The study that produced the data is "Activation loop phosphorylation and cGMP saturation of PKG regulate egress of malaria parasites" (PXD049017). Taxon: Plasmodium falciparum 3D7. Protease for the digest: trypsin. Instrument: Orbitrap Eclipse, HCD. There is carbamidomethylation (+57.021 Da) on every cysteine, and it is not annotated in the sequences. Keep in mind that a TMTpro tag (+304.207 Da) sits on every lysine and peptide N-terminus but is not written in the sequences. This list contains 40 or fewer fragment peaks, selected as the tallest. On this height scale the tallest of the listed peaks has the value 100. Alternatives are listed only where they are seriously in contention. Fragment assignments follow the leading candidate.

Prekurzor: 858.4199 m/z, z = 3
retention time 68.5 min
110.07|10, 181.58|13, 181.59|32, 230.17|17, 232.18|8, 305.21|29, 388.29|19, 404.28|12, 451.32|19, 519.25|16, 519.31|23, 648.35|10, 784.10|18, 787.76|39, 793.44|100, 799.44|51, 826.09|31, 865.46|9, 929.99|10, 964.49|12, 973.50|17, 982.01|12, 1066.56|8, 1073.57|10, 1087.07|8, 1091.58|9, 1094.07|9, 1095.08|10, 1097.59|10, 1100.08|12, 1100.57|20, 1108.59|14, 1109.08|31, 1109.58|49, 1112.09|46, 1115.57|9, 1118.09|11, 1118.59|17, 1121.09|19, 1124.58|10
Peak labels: 451.32 [y1 +K] | 404.28 [b1 +V] | 519.31 [b2 +D] | 648.35 [b3 +E] | 305.21 [cleaved tag]
Best candidate: VDEINMNNLS[Phospho]RRES[Phospho]K
Probability: 0.90
Lower-ranked matches: none
Modified residues: phosphorylation on S10 and phosphorylation on S14; Precursor mass error: +0.5 ppm; Cleavages seen: 4 of 14; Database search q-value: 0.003; Protein: Bromodomain protein, putative (PF3D7_1234100, Q8I581); Protein positions: 39-53; Organism: Plasmodium falciparum; Observed mass: 2572.238 Da; Residues the ladder does not order: I4-S14